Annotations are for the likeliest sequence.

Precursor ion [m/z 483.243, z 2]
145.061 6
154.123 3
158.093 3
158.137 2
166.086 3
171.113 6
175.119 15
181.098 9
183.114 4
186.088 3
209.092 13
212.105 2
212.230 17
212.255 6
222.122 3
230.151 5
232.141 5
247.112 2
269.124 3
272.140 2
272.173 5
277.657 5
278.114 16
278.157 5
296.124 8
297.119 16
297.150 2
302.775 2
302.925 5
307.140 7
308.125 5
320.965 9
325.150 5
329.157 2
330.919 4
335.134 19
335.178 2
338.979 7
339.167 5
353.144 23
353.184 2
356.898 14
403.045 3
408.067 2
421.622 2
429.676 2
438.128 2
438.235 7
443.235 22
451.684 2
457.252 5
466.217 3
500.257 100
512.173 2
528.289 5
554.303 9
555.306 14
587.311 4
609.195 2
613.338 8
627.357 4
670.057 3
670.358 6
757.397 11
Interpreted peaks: 175.119 y1+, 232.141 y2+, 443.235 y4+, 500.257 y5+, 613.338 y6+, 670.358 y7+, 757.397 y8+, 209.092 b2+, 296.124 b3+, 353.144 b4+, 158.093 y1-NH3+, 329.157 y3-NH3+, 278.114 b3-H2O+, 335.134 b4-H2O+, 181.098 a2+, 325.150 a4+, 145.061 SG internal, 171.113 GL internal, 212.105 PN internal, 269.124 GPN internal
Leading candidate: [Gln->pyro-Glu]-QPSGLGPNGR - 0.99
Chemical formula: C40H64N14O14 | Explained intensity: 57% | Cleavages seen: 7 of 9 | Source protein: Uncharacterized protein (CHLRE_15g643750v5, A0A2K3CWY7) | Residues: 295-304 | Taxon: Chlamydomonas reinhardtii | Measured neutral mass: 964.471 Da

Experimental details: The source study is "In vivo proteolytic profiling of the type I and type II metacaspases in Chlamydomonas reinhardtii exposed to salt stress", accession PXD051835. The sample under study is from Chlamydomonas reinhardtii. Sample conditions: material: cells; extract: N-terminal peptides enriched by strong cation exchange; mix: wild type (light label) and metacaspase mutant (heavy label). Digested with trypsin. For these measurements the instrument was Q Exactive HF and fragmentation was done by HCD.